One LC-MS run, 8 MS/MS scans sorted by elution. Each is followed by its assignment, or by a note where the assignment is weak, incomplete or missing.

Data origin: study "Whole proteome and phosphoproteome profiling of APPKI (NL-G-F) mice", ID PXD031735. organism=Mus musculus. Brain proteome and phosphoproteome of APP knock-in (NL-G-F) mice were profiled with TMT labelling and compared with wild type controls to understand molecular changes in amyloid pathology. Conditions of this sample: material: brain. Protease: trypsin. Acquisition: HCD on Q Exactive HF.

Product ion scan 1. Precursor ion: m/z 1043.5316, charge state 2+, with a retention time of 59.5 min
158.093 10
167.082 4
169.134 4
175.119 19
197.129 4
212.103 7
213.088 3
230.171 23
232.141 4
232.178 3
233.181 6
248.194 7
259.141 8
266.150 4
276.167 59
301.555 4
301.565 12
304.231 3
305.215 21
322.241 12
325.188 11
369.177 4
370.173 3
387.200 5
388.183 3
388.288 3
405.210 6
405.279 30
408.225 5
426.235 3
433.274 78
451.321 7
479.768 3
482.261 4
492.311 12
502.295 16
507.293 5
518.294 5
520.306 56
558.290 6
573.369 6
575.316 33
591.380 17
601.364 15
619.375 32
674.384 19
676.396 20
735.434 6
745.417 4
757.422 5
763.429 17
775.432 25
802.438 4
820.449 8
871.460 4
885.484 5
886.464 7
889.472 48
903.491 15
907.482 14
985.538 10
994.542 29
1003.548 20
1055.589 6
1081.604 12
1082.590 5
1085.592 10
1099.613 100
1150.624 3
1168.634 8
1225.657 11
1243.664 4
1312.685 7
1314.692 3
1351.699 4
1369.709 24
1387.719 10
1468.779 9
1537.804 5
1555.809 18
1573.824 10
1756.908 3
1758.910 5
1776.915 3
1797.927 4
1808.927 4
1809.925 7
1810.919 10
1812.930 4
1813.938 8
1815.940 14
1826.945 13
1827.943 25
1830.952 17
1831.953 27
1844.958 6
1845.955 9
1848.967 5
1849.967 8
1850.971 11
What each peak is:
y10 1099.61
b1 433.27
y2 276.17
b2 520.31
b7-H3PO4 889.47
y5 575.32
b3 619.38
a1 405.28
parent-H3PO4^2+ 994.54
y7 775.43
y14-H3PO4 1369.71
cleaved tag 305.22
b4 676.40
y6 674.38
y1 175.12
y16-H3PO4 1555.81
a3 591.38
b5 763.43
b2-H2O 502.30
b3-H2O 601.36
y8 903.49
y10-H2O 1081.60
a2 492.31
y12-H3PO4 1225.66
PVQ internal 325.19
y1-NH3 158.09
y9-NH3 985.54
b9-H3PO4 1085.59
y15-H3PO4 1468.78
y2-NH3 259.14
b6 820.45
y11-H3PO4 1168.63
y8-NH3 886.46
y13-H3PO4 1312.69
y3 405.21
a5 735.43
y5-NH3 558.29
y4 518.29
y7-H2O 757.42
y8-H2O 885.48
y3-H2O 387.20
y10-NH3 1082.59
b6-H2O 802.44
PV-CO internal 169.13
PV internal 197.13
b5-H2O 745.42
PVQT internal 426.24
b11-H3PO4 1314.69
y3-NH3 388.18
Best candidate: [TMTpro]-QSVGSGS[Phospho]PVQTVGLETR (0.99)
Formula: C78[13C]7H146N23[15N]2O33P; Calculated mass: 2085.0428 Da; Precursor error: +2.8 ppm; Order taken from the database: P8-V9

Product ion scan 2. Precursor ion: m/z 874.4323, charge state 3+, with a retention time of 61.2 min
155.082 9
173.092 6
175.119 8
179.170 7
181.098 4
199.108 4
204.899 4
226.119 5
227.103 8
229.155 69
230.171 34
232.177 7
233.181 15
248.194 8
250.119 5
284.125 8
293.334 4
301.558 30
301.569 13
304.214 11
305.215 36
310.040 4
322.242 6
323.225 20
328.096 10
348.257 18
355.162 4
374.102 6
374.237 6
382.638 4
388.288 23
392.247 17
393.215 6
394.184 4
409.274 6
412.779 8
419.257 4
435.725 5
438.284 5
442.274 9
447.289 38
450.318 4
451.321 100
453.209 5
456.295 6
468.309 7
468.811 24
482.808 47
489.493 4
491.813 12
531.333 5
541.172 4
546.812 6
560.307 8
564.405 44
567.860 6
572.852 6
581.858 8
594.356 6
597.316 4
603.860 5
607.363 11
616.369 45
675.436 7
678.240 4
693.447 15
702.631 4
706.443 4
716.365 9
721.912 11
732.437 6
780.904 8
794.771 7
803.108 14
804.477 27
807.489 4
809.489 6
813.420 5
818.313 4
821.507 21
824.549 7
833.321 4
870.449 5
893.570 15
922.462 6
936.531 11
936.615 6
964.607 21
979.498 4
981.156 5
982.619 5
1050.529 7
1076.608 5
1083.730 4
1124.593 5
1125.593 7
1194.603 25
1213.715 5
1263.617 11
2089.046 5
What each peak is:
y1 451.32
b4-H3PO4^2+ 482.81
y2 564.41
b3-H3PO4^2+ 447.29
cleaved tag 305.22
y4-NH3 804.48
y7 1194.60
y4 821.51
b4-H3PO4 964.61
b1 392.25
b3-H3PO4 893.57
y3 693.45
y5 936.53
y8-H3PO4 1263.62
b6-H3PO4^2+ 581.86
b2^2+ 412.78
b2 824.55
y3-H2O 675.44
PC[+58.0055]D internal 374.10
b5-H3PO4^2+ 531.33
Best candidate: [+304.2071]-SK[+304.2071]S[+79.9663]APTS[+79.9663]PC[+58.0055]DQELK[+304.2071] (0.85)

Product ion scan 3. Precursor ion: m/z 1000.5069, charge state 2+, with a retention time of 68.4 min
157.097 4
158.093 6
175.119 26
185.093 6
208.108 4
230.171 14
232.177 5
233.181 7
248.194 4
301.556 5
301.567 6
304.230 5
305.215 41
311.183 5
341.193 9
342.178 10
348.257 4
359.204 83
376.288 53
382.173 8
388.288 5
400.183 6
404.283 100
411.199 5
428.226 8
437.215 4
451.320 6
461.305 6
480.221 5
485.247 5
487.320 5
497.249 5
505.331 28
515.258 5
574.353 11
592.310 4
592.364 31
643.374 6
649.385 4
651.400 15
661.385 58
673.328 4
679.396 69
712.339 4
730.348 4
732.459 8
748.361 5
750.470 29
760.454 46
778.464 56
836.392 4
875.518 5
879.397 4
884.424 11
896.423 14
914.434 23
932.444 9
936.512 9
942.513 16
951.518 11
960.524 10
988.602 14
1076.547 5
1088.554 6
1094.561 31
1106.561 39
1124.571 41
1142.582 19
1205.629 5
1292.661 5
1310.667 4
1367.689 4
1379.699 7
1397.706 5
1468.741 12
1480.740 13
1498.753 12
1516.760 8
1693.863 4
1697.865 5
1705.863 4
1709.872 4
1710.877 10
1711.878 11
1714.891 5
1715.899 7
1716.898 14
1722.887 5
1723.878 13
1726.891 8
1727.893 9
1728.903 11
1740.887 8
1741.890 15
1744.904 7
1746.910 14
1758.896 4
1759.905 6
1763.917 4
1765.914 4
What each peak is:
b1 404.28
y3 359.20
b4 679.40
b4-H2O 661.39
b5 778.46
a1 376.29
b5-H2O 760.45
y12-H3PO4 1124.57
cleaved tag 305.22
b3 592.36
a5 750.47
b2 505.33
y1 175.12
y10-H3PO4 914.43
a4 651.40
b7 988.60
y16-H3PO4 1498.75
parent-H3PO4^2+ 951.52
b3-H2O 574.35
y3-NH3 342.18
y3-H2O 341.19
y4-H3PO4 428.23
y1-NH3 158.09
PSGGT internal 400.18
PS internal 185.09
y15-H3PO4 1397.71
b6 875.52
y5-H3PO4 515.26
b2-H2O 487.32
y7-H3PO4 673.33
y14-H3PO4 1310.67
PS-CO internal 157.10
y8-H3PO4 730.35
Best candidate: [TMTpro]-VTSSVPLPSGGTSS[Phospho]PSR (0.95)
Formula: C75[13C]7H140N21[15N]2O32P; Calculated mass: 1998.9948 Da; Precursor error: +2.2 ppm; Order taken from the database: P8-S14, P15-S16

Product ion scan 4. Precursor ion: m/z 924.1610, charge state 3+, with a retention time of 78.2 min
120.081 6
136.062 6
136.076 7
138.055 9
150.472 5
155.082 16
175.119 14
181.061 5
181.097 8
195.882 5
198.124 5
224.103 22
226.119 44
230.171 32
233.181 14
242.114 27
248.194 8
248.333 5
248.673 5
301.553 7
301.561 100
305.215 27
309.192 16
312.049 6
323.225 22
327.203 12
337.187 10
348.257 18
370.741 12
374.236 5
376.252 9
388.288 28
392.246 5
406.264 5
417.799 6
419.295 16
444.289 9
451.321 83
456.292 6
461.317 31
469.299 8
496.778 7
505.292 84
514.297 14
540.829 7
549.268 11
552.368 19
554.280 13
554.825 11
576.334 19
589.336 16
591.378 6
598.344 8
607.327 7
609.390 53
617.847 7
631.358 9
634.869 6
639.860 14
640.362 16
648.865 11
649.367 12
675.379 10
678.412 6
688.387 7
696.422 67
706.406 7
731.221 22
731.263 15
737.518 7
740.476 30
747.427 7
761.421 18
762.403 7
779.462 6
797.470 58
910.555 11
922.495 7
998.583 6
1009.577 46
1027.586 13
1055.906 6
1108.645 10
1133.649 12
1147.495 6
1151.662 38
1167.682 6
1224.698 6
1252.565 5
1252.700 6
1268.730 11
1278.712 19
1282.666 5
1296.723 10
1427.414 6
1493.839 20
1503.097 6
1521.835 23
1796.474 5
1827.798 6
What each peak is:
b7-H3PO4^2+ 505.29
y1 451.32
y4 696.42
y5 797.47
y3 609.39
b7-H3PO4 1009.58
PQ internal 226.12
y9 1151.66
b1 461.32
b4-H3PO4 740.48
cleaved tag 305.22
PGS internal 242.11
b12-H3PO4 1521.84
PGS-H2O internal 224.10
y9^2+ 576.33
y2 552.37
b12-H3PO4^2+ 761.42
y10^2+ 640.36
GP internal 155.08
b7^2+ 554.28
y9-H2O 1133.65
b10-H3PO4^2+ iso1 649.37
b4-H3PO4^2+ 370.74
b10-H3PO4^2+ 648.87
b8-H3PO4^2+ 554.83
y6 910.56
b10-H3PO4 1296.72
b8-H3PO4 1108.65
y10-H2O^2+ 631.36
b9-H3PO4^2+ 598.34
y5-H2O 779.46
y4-H2O 678.41
y3-H2O 591.38
PQ-CO internal 198.12
Best candidate: [TMTpro]-RPLS[Phospho]GPDVSTPQPGSLTSGTK[TMTpro] (0.99)
Formula: C104[13C]14H199N28[15N]4O41P; Calculated mass: 2769.4559 Da; Precursor error: +1.9 ppm; Order taken from the database: P2-D7, V8-P11, P13-S15

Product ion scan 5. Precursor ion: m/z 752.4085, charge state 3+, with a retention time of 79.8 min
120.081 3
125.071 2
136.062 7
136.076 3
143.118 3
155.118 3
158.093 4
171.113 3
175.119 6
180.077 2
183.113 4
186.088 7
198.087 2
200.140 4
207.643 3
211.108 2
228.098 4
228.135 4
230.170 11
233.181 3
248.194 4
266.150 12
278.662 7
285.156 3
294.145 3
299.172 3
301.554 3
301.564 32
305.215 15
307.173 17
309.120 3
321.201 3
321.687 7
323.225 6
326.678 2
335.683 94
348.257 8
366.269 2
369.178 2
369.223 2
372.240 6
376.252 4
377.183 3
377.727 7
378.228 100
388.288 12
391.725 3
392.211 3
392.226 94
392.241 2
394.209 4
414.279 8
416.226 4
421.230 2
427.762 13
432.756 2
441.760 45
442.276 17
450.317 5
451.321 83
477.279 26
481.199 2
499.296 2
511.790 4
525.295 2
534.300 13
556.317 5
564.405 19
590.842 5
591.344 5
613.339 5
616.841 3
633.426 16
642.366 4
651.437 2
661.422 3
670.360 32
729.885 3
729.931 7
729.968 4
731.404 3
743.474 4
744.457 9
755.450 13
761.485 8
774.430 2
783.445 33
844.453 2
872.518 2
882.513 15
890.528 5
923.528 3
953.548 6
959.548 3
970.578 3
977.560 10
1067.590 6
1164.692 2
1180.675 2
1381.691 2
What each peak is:
b6^2+ 392.23
b5^2+ 335.68
y1 451.32
b7^2+ 441.76
b6 783.45
b5 670.36
b8^2+ 477.28
y2 564.41
b1 442.28
b4^2+ 307.17
y3-H3PO4 633.43
cleaved tag 305.22
b7 882.51
a6 755.45
b9^2+ 534.30
y6-H3PO4 977.56
a1 414.28
y4-H3PO4 761.49
AN internal 186.09
b3^2+ 278.66
b8 953.55
b9 1067.59
b4 613.34
y5-H3PO4 890.53
b3 556.32
b10^2+ iso1 591.34
b10^2+ 590.84
NL internal 228.14
NL-CO internal 200.14
a5 642.37
AN-CO internal 158.09
ANL internal 299.17
GI-CO internal 143.12
y3 731.40
VAN internal 285.16
GI internal 171.11
y4-H2O^2+ 421.23
b10 1180.68
b7-H2O^2+ 432.76
b5-H2O^2+ 326.68
b9-H2O^2+ 525.30
b2 499.30
Best candidate: [TMTpro]-HGGGGIVANLSEQS[Phospho]LK[TMTpro] (0.95)
Formula: C82[13C]14H162N23[15N]4O32P; Calculated mass: 2254.1968 Da; Precursor error: +3.0 ppm; Order taken from the database: S11-Q13

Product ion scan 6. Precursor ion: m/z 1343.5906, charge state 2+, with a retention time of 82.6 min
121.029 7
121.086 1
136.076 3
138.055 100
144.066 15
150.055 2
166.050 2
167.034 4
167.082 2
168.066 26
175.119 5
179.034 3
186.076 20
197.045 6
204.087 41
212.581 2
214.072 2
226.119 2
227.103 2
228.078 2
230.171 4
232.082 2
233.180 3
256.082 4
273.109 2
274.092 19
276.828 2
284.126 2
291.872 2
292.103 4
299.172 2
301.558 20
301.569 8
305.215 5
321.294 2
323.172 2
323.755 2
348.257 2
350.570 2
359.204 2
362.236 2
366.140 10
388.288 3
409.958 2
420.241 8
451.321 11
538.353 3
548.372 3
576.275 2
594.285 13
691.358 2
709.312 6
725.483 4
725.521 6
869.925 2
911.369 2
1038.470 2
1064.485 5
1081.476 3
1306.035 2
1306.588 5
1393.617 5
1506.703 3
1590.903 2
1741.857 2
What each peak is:
y6 594.29
b1 420.24
y7 709.31
y1 175.12
cleaved tag 305.22
y13 1306.59
y14 1393.62
y15 1506.70
y11 1081.48
y9 911.37
y6-H2O 576.28
b4-H3PO4 691.36
Best candidate: [TMTpro]-DTTS[Phospho]FEDISPQGISDDSSTGSR (0.50); [TMTpro]-DTT[Phospho]SFEDISPQGISDDSSTGSR (0.25); [TMTpro]-DT[Phospho]TSFEDISPQGISDDSSTGSR (0.15)
The fragments leave the site open.

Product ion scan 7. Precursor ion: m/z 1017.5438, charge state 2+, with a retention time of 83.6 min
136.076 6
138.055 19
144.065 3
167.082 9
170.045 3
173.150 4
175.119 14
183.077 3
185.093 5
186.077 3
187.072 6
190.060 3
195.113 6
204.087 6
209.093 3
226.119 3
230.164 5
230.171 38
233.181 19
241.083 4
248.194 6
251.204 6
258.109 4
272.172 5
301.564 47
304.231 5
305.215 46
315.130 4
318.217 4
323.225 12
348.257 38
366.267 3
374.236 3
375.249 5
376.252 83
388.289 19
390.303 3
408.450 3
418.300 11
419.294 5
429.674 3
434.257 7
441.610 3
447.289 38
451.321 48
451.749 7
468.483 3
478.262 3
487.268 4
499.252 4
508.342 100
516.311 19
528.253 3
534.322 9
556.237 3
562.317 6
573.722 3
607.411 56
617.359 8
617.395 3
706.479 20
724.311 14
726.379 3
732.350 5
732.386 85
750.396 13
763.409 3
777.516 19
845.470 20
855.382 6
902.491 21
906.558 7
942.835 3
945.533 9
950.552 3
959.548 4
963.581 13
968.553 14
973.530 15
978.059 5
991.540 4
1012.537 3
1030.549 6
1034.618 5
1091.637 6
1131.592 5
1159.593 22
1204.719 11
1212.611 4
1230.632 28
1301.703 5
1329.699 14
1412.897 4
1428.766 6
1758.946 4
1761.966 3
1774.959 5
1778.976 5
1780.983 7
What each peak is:
y2 508.34
b5-H3PO4 732.39
b1 376.25
y3 607.41
y1 451.32
cleaved tag 305.22
b2 447.29
a1 348.26
b11-H3PO4 1230.63
b10-H3PO4 1159.59
b7-H3PO4 902.49
b6-H3PO4 845.47
y4 706.48
b3-H2O 516.31
y5 777.52
b8-H3PO4 973.53
b12-H3PO4 1329.70
parent-H3PO4^2+ 968.55
y7 963.58
y10 1204.72
b3 534.32
b4-H3PO4 617.36
y6 906.56
y9 1091.64
b9-H3PO4 1030.55
b13-H3PO4 1428.77
GE internal 187.07
y8 1034.62
a2 419.29
AGE internal 258.11
GAGE internal 315.13
Best candidate: [TMTpro]-AAST[Phospho]DLGAGEAVVGK[TMTpro] (0.95); [TMTpro]-AAS[Phospho]TDLGAGEAVVGK[TMTpro] (0.05)
The fragments leave the site open.
Formula: C72[13C]14H147N18[15N]4O31P; Calculated mass: 2033.0691 Da; Precursor error: +1.9 ppm; Order taken from the database: T4-D5

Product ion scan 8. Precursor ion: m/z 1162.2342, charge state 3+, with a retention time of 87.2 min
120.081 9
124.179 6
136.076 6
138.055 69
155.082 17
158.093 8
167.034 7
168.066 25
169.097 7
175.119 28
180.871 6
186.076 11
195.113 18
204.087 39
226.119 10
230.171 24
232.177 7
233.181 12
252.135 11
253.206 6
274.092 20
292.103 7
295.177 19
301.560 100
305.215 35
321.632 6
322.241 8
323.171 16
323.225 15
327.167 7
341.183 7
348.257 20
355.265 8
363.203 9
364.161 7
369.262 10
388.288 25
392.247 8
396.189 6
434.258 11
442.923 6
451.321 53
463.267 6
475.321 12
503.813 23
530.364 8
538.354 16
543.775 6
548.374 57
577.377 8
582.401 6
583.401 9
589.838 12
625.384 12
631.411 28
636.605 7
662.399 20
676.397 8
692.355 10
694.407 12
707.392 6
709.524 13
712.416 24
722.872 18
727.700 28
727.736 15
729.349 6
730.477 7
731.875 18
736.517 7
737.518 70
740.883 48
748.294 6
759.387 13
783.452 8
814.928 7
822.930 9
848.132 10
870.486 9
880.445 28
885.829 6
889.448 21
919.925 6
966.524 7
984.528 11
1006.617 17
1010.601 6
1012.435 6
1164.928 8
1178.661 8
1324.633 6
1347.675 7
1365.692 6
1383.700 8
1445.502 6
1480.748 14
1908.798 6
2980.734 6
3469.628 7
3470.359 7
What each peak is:
b1 737.52
y1 451.32
y13^2+ 740.88
cleaved tag 305.22
b11-H3PO4^2+ 880.45
y4 712.42
b4^2+ 503.81
y13-H2O^2+ 731.88
b4 1006.62
y2 538.35
y13 1480.75
a1 709.52
b6^2+ 589.84
y3 625.38
y4-H2O 694.41
PPG internal 252.14
y7 984.53
y12^2+ 692.36
b1^2+ 369.26
imm. F 120.08
y6 870.49
b10-H3PO4^2+ 822.93
y12 1383.70
b6 1178.66
y5 783.45
y7-H2O 966.52
y12-H2O 1365.69
PPGGS internal 396.19
imm. Y 136.08
Best candidate: [TMTpro]-K[TMTpro]PGDGDSFYS[Phospho]DFPPGGSTNSASSSK[TMTpro] (0.50); [TMTpro]-K[TMTpro]PGDGDS[Phospho]FYSDFPPGGSTNSASSSK[TMTpro] (0.45)
The fragments leave the site open.